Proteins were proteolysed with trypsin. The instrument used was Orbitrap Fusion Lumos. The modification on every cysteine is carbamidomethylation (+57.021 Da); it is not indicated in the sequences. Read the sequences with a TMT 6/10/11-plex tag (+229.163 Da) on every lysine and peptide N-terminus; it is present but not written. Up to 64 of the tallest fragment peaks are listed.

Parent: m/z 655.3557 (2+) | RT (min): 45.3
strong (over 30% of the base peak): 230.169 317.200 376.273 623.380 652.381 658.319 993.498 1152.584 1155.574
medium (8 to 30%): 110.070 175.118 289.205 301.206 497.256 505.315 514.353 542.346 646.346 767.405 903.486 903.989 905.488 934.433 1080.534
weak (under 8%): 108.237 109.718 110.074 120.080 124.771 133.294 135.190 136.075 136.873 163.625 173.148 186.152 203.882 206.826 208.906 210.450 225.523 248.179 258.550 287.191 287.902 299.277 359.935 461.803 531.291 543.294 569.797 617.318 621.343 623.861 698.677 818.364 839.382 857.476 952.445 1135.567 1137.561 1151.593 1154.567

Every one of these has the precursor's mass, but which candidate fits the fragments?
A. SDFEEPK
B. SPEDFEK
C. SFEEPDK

SPEDFEK, labeled B. Totals of matched b and y ions: 5 for A, 10 for B and 5 for C.

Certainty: 95%
Peak identities: Imm-F at 120.080 | whole tag at 230.169 | a1 at 289.205 | b1 at 317.200 | y1 at 376.273 | y6²⁺ at 497.256 | y2 at 505.315 | b3 at 543.294 | precursor-H2O²⁺ at 646.346 | y3 at 652.381 | b4 at 658.319 | y4 at 767.405 | b6 at 934.433 | y6 at 993.498